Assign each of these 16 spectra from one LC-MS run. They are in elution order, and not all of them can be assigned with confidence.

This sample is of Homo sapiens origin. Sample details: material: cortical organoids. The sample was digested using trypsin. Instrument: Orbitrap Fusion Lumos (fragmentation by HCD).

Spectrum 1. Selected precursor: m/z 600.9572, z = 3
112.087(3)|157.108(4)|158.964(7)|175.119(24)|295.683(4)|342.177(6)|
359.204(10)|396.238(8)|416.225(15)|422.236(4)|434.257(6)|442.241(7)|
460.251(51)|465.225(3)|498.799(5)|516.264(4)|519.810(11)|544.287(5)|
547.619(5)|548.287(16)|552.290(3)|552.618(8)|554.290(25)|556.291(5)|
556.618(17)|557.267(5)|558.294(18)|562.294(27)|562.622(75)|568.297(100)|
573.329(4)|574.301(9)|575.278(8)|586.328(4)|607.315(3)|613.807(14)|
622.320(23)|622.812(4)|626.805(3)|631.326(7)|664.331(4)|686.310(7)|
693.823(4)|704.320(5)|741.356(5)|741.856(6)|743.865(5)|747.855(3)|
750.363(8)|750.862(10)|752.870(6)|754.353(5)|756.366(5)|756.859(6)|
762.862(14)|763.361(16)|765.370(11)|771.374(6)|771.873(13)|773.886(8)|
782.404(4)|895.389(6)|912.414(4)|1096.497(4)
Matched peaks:
175.119: y1
359.204: y3
460.251: y4
575.278: y5
704.320: y6
434.257: b1
295.683: b2²⁺
157.108: y1-H2O
342.177: y3-NH3
442.241: y4-H2O
557.267: y5-H2O
686.310: y6-H2O
465.225: y8-H3PO4²⁺
573.329: b2-NH3
422.236: b5-H3PO4²⁺
622.320: b8-H3PO4²⁺
568.297: prec-H3PO4³⁺
112.087: imm(R-NH3)
Interpretation: [TMTpro]-ERPSS[Phospho]REDTPSR
Assignment confidence: 85%
Also possible: [TMTpro]-ERPS[Phospho]SREDTPSR (prob. 10%)
Positional isomers that this scan does not fully resolve.
Precursor error: +0.5 ppm; Explained intensity: 38%

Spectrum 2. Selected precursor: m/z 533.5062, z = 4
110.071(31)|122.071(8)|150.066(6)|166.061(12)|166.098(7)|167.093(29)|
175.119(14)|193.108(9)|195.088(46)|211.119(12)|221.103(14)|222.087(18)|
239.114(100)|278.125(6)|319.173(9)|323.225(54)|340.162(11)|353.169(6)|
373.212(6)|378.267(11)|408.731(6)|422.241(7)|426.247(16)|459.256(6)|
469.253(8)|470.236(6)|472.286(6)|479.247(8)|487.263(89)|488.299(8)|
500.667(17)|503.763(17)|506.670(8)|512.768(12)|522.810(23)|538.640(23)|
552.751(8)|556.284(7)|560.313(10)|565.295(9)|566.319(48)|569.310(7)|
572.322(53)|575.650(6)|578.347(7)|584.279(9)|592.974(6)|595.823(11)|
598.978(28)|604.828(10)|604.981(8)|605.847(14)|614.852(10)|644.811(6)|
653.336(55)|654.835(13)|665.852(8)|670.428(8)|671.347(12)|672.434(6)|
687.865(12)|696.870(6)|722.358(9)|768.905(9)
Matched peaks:
175.119: y1
319.173: y3
487.263: y5
373.212: b4²⁺
408.731: b5²⁺
469.253: y5-H2O
470.236: y5-NH3
556.284: y6-H3PO4
653.336: y7-H3PO4
552.751: y11-H3PO4²⁺
644.811: y13-H3PO4²⁺
378.267: a1
340.162: int(HTT)
110.071: imm(H)
Interpretation: [TMTpro]-THTTALAGRS[Phospho]PS[Phospho]PASGR
Assignment confidence: 45%
Also possible: [TMTpro]-T[Phospho]HTTALAGRSPS[Phospho]PASGR (prob. 40%)
Positional isomers that this scan does not fully resolve.

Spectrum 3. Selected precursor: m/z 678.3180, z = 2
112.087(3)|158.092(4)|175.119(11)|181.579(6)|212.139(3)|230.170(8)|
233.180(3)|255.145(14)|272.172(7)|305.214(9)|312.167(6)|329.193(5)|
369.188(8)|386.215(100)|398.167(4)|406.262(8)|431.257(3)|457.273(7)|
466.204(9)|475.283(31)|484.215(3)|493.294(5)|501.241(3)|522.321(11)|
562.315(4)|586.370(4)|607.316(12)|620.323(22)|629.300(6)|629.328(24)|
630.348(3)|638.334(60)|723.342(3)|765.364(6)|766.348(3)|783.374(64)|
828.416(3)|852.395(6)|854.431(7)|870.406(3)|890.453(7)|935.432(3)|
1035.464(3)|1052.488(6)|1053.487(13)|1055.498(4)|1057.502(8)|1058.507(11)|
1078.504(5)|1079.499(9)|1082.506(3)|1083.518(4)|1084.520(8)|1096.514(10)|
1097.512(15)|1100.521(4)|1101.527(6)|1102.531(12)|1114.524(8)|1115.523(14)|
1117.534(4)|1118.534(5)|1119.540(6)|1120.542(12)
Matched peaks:
175.119: y1
272.172: y2
329.193: y3
386.215: y4
501.241: y5
629.300: y7
783.374: y9
406.262: b1
158.092: y1-NH3
255.145: y2-NH3
312.167: y3-NH3
369.188: y4-NH3
484.215: y5-NH3
765.364: y9-H2O
852.395: y10-H3PO4
475.283: b2-H3PO4
766.348: b5-H2O
629.328: prec-H3PO4²⁺
398.167: int(PGGAD)
112.087: imm(R-NH3)
305.214: cleaved tag
Interpretation: [TMTpro]-TS[Phospho]PGGADGGPR
Assignment confidence: 99%
Also possible: none in contention
Precursor error: +0.8 ppm; Explained intensity: 48%

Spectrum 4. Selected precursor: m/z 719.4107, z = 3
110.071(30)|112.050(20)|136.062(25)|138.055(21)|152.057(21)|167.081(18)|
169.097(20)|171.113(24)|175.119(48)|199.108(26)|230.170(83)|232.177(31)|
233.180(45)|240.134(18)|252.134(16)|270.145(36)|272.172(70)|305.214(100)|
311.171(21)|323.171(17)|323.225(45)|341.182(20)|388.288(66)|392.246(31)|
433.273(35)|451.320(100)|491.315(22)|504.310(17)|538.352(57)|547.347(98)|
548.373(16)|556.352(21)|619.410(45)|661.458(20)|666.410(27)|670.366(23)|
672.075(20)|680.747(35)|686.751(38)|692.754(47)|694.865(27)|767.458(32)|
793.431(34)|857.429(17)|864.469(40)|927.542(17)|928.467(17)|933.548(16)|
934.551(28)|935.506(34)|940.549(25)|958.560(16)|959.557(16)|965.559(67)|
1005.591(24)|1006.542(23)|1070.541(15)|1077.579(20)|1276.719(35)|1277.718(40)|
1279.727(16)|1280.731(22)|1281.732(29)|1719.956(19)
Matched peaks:
451.320: y1
538.352: y2
666.410: y3
767.458: y4
965.559: y6
392.246: b1
491.315: b2
547.347: b5-H3PO4²⁺
686.751: prec-H3PO4³⁺
305.214: cleaved tag
Interpretation: [TMTpro]-SVK[TMTpro]TS[Phospho]PTTQSK[TMTpro]
Assignment confidence: 95%
Also possible: [TMTpro]-SVK[TMTpro]T[Phospho]SPTTQSK[TMTpro] (prob. 5%)
Positional isomers that this scan does not fully resolve.
Precursor error: +1.5 ppm; Explained intensity: 27%

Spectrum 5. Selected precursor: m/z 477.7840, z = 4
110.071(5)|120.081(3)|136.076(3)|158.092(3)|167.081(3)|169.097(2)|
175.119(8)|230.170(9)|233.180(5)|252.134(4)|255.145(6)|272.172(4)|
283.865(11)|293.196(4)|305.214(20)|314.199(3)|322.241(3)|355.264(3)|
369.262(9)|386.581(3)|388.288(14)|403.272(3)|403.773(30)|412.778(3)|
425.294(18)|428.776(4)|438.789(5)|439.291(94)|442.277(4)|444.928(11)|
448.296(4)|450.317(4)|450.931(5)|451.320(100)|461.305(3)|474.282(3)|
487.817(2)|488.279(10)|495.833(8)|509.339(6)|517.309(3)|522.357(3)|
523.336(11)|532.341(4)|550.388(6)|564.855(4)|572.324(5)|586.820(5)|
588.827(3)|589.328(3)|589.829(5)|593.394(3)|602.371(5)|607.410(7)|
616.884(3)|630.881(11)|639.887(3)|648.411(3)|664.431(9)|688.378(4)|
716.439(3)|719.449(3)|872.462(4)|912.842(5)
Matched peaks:
451.320: y1
550.388: y2
607.410: y3
664.431: y4
369.262: b1²⁺
488.279: b3²⁺
572.324: b5²⁺
403.773: b2-H3PO4²⁺
439.291: b3-H3PO4²⁺
487.817: b4-H3PO4²⁺
523.336: b5-H3PO4²⁺
602.371: b7-H3PO4²⁺
630.881: b8-H3PO4²⁺
169.097: int(AP)
305.214: cleaved tag
Interpretation: [TMTpro]-K[TMTpro]S[Phospho]APATGGVK[TMTpro]
Assignment confidence: 99%
Also possible: none in contention
Precursor error: +0.3 ppm; Explained intensity: 58%

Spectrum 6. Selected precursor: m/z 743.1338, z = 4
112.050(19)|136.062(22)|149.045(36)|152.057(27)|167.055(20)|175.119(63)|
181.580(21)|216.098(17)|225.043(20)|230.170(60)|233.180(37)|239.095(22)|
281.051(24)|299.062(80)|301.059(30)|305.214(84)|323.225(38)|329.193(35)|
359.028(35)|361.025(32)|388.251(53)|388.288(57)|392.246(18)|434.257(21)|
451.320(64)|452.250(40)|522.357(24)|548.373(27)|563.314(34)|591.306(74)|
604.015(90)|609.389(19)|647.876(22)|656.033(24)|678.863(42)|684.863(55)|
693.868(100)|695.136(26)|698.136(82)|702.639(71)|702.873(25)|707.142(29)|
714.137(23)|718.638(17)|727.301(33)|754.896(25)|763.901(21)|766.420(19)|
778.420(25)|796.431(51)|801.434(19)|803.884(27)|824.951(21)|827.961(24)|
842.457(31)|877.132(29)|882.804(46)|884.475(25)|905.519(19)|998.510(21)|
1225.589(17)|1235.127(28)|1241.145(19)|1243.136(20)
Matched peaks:
451.320: y1
609.389: y3
905.519: y11²⁺
604.015: y11³⁺
452.250: b1
842.457: b5-CH4SO
718.638: prec-H3PO4⁴⁺
305.214: cleaved tag
Interpretation: [TMTpro]-M[Oxidation]PIEDSS[Phospho]PEK[TMTpro]GREEAASK[TMTpro]
Assignment confidence: 40%
Also possible: [TMTpro]-M[Oxidation]PIEDS[Phospho]SPEK[TMTpro]GREEAASK[TMTpro] (prob. 20%)
Positional isomers that this scan does not fully resolve.

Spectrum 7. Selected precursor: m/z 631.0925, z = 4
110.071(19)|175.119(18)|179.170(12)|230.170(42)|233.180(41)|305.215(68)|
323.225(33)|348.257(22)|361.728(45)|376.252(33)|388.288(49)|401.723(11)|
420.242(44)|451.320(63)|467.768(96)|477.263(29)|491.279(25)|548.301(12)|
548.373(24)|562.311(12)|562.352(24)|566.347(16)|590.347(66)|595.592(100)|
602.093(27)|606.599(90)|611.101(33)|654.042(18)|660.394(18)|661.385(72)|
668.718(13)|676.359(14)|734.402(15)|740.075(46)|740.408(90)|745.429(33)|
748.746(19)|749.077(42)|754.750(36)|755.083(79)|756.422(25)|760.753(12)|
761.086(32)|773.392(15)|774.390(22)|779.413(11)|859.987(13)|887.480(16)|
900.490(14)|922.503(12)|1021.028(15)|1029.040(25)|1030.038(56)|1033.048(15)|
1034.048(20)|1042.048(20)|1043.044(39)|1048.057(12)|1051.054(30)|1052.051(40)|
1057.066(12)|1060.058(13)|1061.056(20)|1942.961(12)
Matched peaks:
451.320: y1
566.347: y2
361.728: y3²⁺
467.768: y5²⁺
420.242: b1
477.263: b2
590.347: b3
661.385: b4
887.480: b6
660.394: b7²⁺
1043.044: y13-NH3²⁺
745.429: b9-H3PO4²⁺
562.352: a3
606.599: prec-H3PO4⁴⁺
305.215: cleaved tag
Interpretation: [TMTpro]-DGLAPEK[TMTpro]TS[Phospho]PDRDK[TMTpro]
Assignment confidence: 85%
Also possible: [TMTpro]-DGLAPEK[TMTpro]T[Phospho]SPDRDK[TMTpro] (prob. 15%)
Positional isomers that this scan does not fully resolve.
Precursor error: +0.1 ppm; Explained intensity: 35%

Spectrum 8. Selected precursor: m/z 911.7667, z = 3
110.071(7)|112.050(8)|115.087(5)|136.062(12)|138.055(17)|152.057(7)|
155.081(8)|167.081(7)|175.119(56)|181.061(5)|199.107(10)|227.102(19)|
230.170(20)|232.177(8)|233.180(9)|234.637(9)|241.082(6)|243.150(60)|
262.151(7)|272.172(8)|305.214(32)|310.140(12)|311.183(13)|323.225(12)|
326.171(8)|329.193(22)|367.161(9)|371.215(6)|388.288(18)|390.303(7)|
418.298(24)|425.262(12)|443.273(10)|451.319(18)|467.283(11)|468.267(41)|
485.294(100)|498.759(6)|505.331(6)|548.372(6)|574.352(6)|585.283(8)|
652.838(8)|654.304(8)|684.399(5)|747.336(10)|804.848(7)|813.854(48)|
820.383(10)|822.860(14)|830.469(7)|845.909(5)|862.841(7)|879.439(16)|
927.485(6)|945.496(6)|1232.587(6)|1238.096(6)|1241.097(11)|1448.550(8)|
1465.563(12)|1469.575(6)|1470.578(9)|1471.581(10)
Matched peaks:
175.119: y1
485.294: y4
243.150: y4²⁺
652.838: y12²⁺
845.909: y15²⁺
418.298: b1
505.331: b2
371.215: y3-NH3
467.283: y4-H2O
468.267: y4-NH3
234.637: y4-NH3²⁺
574.352: b3-H3PO4
830.469: b5-H3PO4
945.496: b6-H3PO4
390.303: a1
310.140: int(PPD)
311.183: int(PGR)
326.171: int(PEV)
367.161: int(GPPD)
305.214: cleaved tag
Interpretation: [TMTpro]-LSS[Phospho]QQDQEEPEVQGPPDPGRR
Assignment confidence: 85%
Also possible: none in contention
Precursor error: +2.0 ppm; Explained intensity: 47%

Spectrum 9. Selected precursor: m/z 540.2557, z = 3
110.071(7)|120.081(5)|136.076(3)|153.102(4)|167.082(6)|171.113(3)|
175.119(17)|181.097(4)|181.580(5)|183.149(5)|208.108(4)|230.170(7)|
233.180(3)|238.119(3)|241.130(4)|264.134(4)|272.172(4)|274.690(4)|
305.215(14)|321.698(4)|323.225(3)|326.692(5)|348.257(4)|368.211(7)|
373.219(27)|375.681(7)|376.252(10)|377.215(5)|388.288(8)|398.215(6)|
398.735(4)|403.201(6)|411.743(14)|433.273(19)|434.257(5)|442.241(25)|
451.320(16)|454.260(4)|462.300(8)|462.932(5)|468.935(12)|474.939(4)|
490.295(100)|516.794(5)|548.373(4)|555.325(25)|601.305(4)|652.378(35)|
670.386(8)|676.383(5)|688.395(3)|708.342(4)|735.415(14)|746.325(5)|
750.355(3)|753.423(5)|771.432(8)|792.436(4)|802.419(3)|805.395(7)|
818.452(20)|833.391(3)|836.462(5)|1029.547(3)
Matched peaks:
175.119: y1
373.219: y3
750.355: y6
375.681: y6²⁺
376.252: b1
433.273: b2
490.295: b3
688.395: b5
442.241: y4-H3PO4
555.325: y5-H3PO4
652.378: y6-H3PO4
326.692: y6-H3PO4²⁺
833.391: y7-H3PO4
670.386: b5-H2O
771.432: b6-H3PO4
348.257: a1
462.300: a3
305.215: cleaved tag
Interpretation: [TMTpro]-AGGPTT[Phospho]PLS[Phospho]PTR
Assignment confidence: 55%
Also possible: [TMTpro]-AGGPT[Phospho]TPLS[Phospho]PTR (prob. 45%)
Positional isomers that this scan does not fully resolve.

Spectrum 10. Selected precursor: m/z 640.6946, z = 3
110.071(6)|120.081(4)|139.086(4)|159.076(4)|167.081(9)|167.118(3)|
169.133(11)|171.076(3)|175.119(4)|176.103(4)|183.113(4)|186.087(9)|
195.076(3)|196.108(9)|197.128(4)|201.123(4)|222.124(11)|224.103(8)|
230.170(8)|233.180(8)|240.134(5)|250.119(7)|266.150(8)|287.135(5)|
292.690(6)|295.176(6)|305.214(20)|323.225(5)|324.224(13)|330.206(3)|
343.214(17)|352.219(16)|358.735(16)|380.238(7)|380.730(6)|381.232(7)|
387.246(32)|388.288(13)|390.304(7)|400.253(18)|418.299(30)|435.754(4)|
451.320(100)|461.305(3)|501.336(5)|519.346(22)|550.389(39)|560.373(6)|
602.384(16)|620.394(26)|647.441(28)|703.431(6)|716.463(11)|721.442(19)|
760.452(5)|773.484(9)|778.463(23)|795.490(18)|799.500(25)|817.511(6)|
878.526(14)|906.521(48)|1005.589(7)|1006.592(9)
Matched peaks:
451.320: y1
550.389: y2
647.441: y3
324.224: y3²⁺
418.299: b1
519.346: b2
620.394: b3
721.442: b4
778.463: b5
906.521: b6
1005.589: b7
716.463: y4-H3PO4
358.735: y4-H3PO4²⁺
817.511: y5-H3PO4
501.336: b2-H2O
602.384: b3-H2O
703.431: b4-H2O
760.452: b5-H2O
390.304: a1
878.526: a6
159.076: int(TG)
169.133: int(PV-CO)
183.113: int(VT-H2O)
186.087: int(GQ)
197.128: int(PV)
201.123: int(VT)
287.135: int(TGQ)
305.214: cleaved tag
Interpretation: [TMTpro]-LTTTGQVTS[Phospho]PVK[TMTpro]
Assignment confidence: 98%
Also possible: none in contention
Precursor error: -0.3 ppm; Explained intensity: 61%

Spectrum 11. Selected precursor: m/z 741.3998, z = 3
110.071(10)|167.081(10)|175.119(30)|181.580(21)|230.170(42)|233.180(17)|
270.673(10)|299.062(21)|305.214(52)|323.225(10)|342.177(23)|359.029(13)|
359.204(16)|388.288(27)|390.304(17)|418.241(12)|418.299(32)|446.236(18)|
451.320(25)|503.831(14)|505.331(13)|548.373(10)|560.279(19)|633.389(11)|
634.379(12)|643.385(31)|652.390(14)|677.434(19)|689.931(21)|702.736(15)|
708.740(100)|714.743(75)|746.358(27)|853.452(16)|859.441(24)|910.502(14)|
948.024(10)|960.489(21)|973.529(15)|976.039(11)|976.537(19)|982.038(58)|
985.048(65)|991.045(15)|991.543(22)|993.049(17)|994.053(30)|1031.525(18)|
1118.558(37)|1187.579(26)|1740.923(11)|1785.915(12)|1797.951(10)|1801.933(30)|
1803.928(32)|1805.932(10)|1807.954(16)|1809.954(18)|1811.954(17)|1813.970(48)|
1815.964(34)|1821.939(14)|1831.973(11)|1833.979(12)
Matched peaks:
175.119: y1
359.204: y3
446.236: y4
560.279: y5
746.358: y6
859.441: y7
960.489: y8
1031.525: y9
1118.558: y10
418.299: b1
505.331: b2
342.177: y3-NH3
1187.579: y11-H3PO4
503.831: b4-H3PO4²⁺
633.389: b7-H3PO4²⁺
689.931: b8-H3PO4²⁺
390.304: a1
708.740: prec-H3PO4³⁺
305.214: cleaved tag
Interpretation: [TMTpro]-LSK[TMTpro]S[Phospho]SATLWNSPSR
Assignment confidence: 98%
Also possible: none in contention
Precursor error: +1.0 ppm; Explained intensity: 35%

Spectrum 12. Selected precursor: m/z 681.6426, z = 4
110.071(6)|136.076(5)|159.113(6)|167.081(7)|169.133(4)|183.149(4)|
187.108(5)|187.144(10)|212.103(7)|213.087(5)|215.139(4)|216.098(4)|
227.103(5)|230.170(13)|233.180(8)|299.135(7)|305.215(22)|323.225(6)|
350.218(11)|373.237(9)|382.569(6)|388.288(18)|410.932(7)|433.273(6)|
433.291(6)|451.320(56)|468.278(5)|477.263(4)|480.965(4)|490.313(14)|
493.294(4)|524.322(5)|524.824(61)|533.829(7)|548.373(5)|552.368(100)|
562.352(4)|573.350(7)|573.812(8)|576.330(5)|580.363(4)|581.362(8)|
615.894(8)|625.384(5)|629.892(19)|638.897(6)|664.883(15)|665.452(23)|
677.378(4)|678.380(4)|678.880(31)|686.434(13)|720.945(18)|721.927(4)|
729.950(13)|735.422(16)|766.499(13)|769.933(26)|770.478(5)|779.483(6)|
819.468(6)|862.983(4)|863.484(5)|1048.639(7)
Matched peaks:
451.320: y1
552.368: y2
665.452: y3
766.499: y4
433.273: b1
433.291: b2²⁺
490.313: b3²⁺
573.812: b4²⁺
678.880: b6²⁺
735.422: b7²⁺
1048.639: b4-H3PO4
524.824: b4-H3PO4²⁺
573.350: b5-H3PO4²⁺
629.892: b6-H3PO4²⁺
686.434: b7-H3PO4²⁺
729.950: b8-H3PO4²⁺
769.933: b8-H2O²⁺
779.483: b9-H3PO4²⁺
819.468: b9-H2O²⁺
862.983: b10-H2O²⁺
863.484: b10-NH3²⁺
159.113: int(SV-CO)
187.108: int(SV)
187.144: int(TI-CO)
215.139: int(TI)
216.098: int(SQ)
305.215: cleaved tag
Interpretation: [TMTpro]-QK[TMTpro]NS[Phospho]PLLSVSSQTITK[TMTpro]
Assignment confidence: 99%
Also possible: none in contention
Precursor error: -1.4 ppm; Explained intensity: 66%

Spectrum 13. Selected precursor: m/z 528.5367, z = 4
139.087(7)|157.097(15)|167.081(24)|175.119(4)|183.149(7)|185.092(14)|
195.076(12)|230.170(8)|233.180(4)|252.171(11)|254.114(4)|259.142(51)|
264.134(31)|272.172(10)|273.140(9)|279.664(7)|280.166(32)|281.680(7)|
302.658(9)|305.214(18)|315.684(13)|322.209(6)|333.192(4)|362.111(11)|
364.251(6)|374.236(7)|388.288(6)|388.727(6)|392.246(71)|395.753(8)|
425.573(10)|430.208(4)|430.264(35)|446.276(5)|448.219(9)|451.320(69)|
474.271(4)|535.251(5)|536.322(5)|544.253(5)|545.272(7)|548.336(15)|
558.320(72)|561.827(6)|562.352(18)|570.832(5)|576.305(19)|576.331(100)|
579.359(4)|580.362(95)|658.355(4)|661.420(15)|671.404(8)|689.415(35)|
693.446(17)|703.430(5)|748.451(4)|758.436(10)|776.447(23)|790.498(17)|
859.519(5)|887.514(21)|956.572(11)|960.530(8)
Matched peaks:
451.320: y1
580.362: y2
693.446: y3
790.498: y4
395.753: y4²⁺
576.305: y7²⁺
392.246: b1
576.331: b3
689.415: b4
776.447: b5
960.530: b7
562.352: y2-H2O
281.680: y2-H2O²⁺
859.519: y5-H3PO4
430.264: y5-H3PO4²⁺
956.572: y6-H3PO4
570.832: y8-H3PO4²⁺
558.320: b3-H2O
671.404: b4-H2O
758.436: b5-H2O
364.251: a1
548.336: a3
661.420: a4
748.451: a5
157.097: int(PS-CO)
167.081: int(PS-H2O)
185.092: int(PS)
362.111: int(PPS[Phospho])
305.214: cleaved tag
Interpretation: [TMTpro]-SPSLSPSPPS[Phospho]PLEK[TMTpro]
Assignment confidence: 98%
Also possible: none in contention
Precursor error: -1.5 ppm; Explained intensity: 69%

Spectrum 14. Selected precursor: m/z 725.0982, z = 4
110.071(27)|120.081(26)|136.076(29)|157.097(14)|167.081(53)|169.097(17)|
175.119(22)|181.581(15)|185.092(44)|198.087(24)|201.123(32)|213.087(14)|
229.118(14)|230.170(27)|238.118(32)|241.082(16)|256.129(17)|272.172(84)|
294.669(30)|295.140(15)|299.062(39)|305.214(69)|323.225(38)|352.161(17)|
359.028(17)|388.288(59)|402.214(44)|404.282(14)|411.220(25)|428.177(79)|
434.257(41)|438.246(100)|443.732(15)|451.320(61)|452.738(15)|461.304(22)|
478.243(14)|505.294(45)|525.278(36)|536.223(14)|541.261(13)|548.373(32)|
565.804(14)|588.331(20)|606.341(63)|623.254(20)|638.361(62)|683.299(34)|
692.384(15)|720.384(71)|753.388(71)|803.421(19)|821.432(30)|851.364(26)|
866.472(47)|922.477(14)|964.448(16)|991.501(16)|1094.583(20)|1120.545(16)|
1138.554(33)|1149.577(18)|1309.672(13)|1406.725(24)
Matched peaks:
175.119: y1
272.172: y2
536.223: y4
623.254: y5
851.364: y7
964.448: y8
434.257: b1
505.294: b2
606.341: b3
720.384: b4
821.432: b5
922.477: b6
1138.554: b8
438.246: y4-H3PO4
525.278: y5-H3PO4
638.361: y6-H3PO4
753.388: y7-H3PO4
866.472: y8-H3PO4
1094.583: y10-H3PO4
1309.672: y12-H3PO4
1406.725: y13-H3PO4
588.331: b3-H2O
803.421: b5-H2O
991.501: b7-H2O
1120.545: b8-H2O
157.097: int(PS-CO)
167.081: int(PS-H2O)
169.097: int(AP)
185.092: int(PS)
201.123: int(LS)
229.118: int(DL)
238.118: int(PSA-H2O)
256.129: int(PSA)
428.177: int(PSQD)
541.261: int(PSQDL)
305.214: cleaved tag
Interpretation: [TMTpro]-EATNTTSEPSAPSQDLLDLSPS[Phospho]PR
Assignment confidence: 99%
Also possible: none in contention
Precursor error: -0.9 ppm; Explained intensity: 65%

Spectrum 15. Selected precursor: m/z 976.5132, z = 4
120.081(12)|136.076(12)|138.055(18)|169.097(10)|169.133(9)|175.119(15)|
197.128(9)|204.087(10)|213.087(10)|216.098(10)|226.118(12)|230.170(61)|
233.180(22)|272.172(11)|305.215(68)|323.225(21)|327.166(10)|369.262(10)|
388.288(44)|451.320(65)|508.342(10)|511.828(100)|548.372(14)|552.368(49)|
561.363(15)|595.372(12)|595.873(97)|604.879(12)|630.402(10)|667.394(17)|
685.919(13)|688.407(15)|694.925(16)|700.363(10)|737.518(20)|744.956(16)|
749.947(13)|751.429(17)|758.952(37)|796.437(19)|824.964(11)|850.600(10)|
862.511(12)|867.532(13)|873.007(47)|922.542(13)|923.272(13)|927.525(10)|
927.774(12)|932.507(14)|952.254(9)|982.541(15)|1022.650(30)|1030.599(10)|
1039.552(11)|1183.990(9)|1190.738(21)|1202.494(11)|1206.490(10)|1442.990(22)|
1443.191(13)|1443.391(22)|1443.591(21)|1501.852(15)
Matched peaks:
451.320: y1
552.368: y2
667.394: y3
796.437: y4
688.407: y6²⁺
737.518: b1
369.262: b1²⁺
850.600: b2
1022.650: b4
511.828: b4²⁺
561.363: b5²⁺
1501.852: y8-H3PO4
751.429: y8-H3PO4²⁺
824.964: y9-H3PO4²⁺
932.507: y11-H3PO4²⁺
1039.552: y13-H3PO4²⁺
1190.738: b6-H3PO4
595.873: b6-H3PO4²⁺
694.925: b8-H3PO4²⁺
758.952: b9-H3PO4²⁺
873.007: b11-H3PO4²⁺
922.542: b12-H3PO4²⁺
216.098: int(SQ)
327.166: int(PTQ)
120.081: imm(F)
305.215: cleaved tag
Interpretation: [TMTpro]-K[TMTpro]LGDVS[Phospho]PTQIDVSQFGS[Phospho]FK[TMTpro]EDTK[TMTpro]
Assignment confidence: 95%
Also possible: [TMTpro]-K[TMTpro]LGDVSPT[Phospho]QIDVSQFGS[Phospho]FK[TMTpro]EDTK[TMTpro] (prob. 5%)
Positional isomers that this scan does not fully resolve.
Precursor error: -0.6 ppm; Explained intensity: 57%

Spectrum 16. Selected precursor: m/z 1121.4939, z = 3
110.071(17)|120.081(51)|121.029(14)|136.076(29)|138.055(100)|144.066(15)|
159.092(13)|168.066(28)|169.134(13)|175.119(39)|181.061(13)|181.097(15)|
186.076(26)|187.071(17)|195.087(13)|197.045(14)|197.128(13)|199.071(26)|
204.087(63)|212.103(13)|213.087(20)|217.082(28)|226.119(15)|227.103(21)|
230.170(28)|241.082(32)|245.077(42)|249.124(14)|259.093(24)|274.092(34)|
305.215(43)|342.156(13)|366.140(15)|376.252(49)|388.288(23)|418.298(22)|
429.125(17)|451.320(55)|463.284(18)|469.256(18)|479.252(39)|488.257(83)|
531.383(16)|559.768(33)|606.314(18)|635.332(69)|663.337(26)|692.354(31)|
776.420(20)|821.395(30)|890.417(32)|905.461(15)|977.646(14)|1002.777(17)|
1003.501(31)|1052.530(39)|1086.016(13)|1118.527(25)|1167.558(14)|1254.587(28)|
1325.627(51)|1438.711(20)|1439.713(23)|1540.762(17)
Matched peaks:
175.119: y1
469.256: y3
606.314: y4
663.337: y5
776.420: y6
905.461: y7
1052.530: y8
1167.558: y9
1254.587: y10
1325.627: y11
1438.711: y12
376.252: b1
463.284: b2
635.332: b4
692.354: b5
821.395: b6
890.417: b7-H3PO4
1003.501: b8-H3PO4
1118.527: b9-H3PO4
342.156: int(GHF)
110.071: imm(H)
120.081: imm(F)
305.215: cleaved tag
1439.713: y12+i
Interpretation: [TMTpro]-ASGDGES[Phospho]LDEDSEFTLASDFEIGHFFR
Assignment confidence: 99%
Also possible: none in contention
Precursor error: -0.8 ppm; Explained intensity: 41%